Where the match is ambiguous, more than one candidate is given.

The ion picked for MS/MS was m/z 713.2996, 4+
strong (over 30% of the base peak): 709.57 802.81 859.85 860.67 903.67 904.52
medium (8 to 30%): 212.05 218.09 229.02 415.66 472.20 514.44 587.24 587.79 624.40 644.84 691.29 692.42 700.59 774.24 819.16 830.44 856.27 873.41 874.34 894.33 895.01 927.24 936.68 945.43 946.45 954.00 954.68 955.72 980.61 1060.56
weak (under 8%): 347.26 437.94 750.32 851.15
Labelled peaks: 218.09: y2; 347.26: y3; 830.44: y7; 415.66: y7^2; 945.43: y8; 1060.56: y9; 587.24: y10^2; 644.84: y11^2; 709.57: y12^2; 774.24: y13^2; 802.81: y14^2; 859.85: y15^2; 903.67: y16^2; 954.00: y17^2; 229.02: b2; 472.20: b4; 894.33: y16-H2O^2; 980.61: y18-H2O^2; 212.05: b2-NH3; 856.27: b8-NH3; 927.24: b9-NH3; 946.45: y8 iso1
Leading candidate: NNNENGDDATSDGEEDLDDLRVDEAK (99%)
Modified residues: none
Elemental formula: C110H172N34O55
Calculated mass: 2849.1707 Da
Precursor mass error: -0.5 ppm
Intensity explained: 65%
Bond coverage: 15 of 25
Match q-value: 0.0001
Measured neutral mass: 2849.169 Da

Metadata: The material is from Arabidopsis thaliana. The sample: genotype: DCS5 overexpression (YFP tag); treatment: immunoprecipitation bait DCS5 (YFP tag). Enzymatic digestion was performed using trypsin. Precursors were fragmented using HCD; instrument: Orbitrap Fusion. The fragment scans are low resolution (about ±0.5 m/z).